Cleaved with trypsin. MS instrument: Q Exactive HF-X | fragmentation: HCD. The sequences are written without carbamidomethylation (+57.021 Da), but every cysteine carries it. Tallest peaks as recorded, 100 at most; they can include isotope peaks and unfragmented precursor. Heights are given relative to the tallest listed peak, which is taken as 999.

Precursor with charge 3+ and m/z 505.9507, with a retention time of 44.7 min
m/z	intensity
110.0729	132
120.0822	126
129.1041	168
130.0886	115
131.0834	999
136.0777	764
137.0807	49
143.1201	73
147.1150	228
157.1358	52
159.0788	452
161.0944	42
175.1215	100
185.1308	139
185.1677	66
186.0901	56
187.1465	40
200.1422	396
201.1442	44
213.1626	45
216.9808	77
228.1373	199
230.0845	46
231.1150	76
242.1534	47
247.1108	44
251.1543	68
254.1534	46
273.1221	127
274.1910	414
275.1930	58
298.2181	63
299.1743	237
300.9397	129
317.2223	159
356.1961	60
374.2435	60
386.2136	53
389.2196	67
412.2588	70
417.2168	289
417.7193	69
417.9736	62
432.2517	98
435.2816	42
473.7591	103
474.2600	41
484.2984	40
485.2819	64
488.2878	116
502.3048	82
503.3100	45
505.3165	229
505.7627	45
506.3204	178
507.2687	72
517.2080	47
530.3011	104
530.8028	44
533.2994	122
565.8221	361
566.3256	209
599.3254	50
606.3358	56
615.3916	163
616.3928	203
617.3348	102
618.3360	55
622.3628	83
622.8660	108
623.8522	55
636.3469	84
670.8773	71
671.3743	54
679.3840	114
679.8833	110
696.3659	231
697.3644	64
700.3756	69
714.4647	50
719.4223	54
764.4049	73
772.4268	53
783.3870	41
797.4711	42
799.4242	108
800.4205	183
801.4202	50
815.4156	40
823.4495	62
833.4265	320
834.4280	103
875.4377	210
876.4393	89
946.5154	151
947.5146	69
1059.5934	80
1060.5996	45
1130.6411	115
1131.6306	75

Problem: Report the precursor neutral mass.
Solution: Evaluating 3 × (m/z − 1.00728) gives 1514.830 Da.

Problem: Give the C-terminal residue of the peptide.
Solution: K, lysine.

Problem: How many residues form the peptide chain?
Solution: Residues: 14.

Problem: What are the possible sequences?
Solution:
1. SANIALIHYTDGIK (confident)

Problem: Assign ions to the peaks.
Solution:
ion	m/z
a2	131.0834
imm Y	136.0777
b2	159.0788
int. NI-28	200.1422
y10(2+)	565.8221
y7	833.4265
y7(2+)	417.2168
int. ANI	299.1743
y6	696.3659
y1	147.1150
y10(2+)+i	566.3256
int. NI	228.1373
y1-18	129.1041
y3	317.2223
y8	946.5154
int. IA	185.1308
imm H	110.0729
b3	273.1221
y5	533.2994
y1-17	130.0886
y10	1130.6411
y12(2+)	679.3840
y12(2+)+i	679.8833
y11(2+)+i	622.8660
y9(2+)	530.3011
y7+i	834.4280
y8(2+)	473.7591
y4	432.2517
y11(2+)	622.3628
y9	1059.5934
y12-17(2+)	670.8773
int. NIAL	412.2588
y7(2+)+i	417.7193
y8+i	947.5146
int. IH	251.1543
y6+i	697.3644
int. IAL	298.2181
int. AN	186.0901
y12-17(2+)+i	671.3743
b4	386.2136
int. IA-28	157.1358
imm Y+i	137.0807
int. HYTD	517.2080
y9+i	1060.5996
int. NI-28+i	201.1442
y9(2+)+i	530.8028
y8(2+)+i	474.2600
y7-18	815.4156
Probable second peptide in the scan: AVAHLSGYVLQNIK (3+), giving b3 242.1534, y3 374.2435, y4 502.3048, y5 615.3916, y6 714.4647, b8 799.4242